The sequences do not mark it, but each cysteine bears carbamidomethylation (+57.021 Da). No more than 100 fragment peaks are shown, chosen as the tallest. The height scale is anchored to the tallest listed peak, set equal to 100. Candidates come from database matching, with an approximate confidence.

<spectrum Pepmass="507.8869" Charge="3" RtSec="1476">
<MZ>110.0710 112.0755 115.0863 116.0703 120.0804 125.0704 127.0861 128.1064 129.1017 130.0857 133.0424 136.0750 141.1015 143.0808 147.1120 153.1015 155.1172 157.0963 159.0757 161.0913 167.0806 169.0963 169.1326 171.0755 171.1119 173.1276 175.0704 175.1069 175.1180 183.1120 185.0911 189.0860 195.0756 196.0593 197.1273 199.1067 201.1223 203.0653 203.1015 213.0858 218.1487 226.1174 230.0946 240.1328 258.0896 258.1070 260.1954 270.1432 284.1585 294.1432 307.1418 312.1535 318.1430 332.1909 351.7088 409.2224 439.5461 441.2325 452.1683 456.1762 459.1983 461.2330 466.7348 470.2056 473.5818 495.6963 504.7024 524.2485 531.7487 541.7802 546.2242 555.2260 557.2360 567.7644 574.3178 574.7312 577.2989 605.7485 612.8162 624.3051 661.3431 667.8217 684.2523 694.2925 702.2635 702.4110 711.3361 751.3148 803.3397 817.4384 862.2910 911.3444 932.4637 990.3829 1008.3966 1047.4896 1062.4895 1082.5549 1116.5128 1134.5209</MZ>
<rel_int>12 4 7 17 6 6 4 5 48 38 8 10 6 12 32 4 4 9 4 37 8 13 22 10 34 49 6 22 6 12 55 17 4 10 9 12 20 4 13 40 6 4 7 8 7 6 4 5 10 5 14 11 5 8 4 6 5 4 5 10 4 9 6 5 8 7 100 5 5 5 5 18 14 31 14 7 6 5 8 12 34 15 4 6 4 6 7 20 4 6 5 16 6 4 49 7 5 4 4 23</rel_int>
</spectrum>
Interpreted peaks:
110.07 → H immonium
129.10 → y(1)-H2O
130.09 → y(1)-NH3
133.04 → C(cam) immonium
136.08 → Y immonium
147.11 → y(1)
185.09 → a(2)
195.08 → b(2)-H2O
213.09 → b(2)
284.16 → a(3)
294.14 → b(3)-H2O
307.14 → y(2)
312.15 → b(3)
452.17 → int. PCGH
456.18 → y(7)++
470.21 → y(3)
495.70 → y(8)-H2O++
504.70 → y(8)++
546.22 → y(9)-H2O++
555.23 → y(9)++
557.24 → y(4)
605.75 → y(10)++
694.29 → y(5)
702.26 → int. PCGHSY
751.31 → y(6)
911.34 → y(7)
990.38 → y(8)-H2O
1008.40 → y(8)
Potential peptides:
* DPVTTPCGHSYCK | high, 99%
Molecular formula: C63H96N18O22S2 | Precursor error: +0.0 ppm | Cleavages seen: 11 of 12 | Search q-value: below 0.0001 | Stretches of unproven order: D1-P2
Another precursor seems to contribute: TSSLSDDDKLENAK (3+), giving b(2) 189.09, y(2) 218.15, y(3) 332.19, y(4) 461.23, y(5) 574.32, y(6) 702.41, y(7) 817.44, y(8) 932.46, y(9) 1047.49, b(10) 1062.49, y(10) 1134.52

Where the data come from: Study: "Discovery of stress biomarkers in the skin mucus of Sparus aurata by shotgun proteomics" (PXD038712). Sample: Sparus aurata. Conditions of this sample: material: skin mucus; treatment: hypoxia. Digestion of the proteins employed trypsin. Instrument of acquisition: Q Exactive.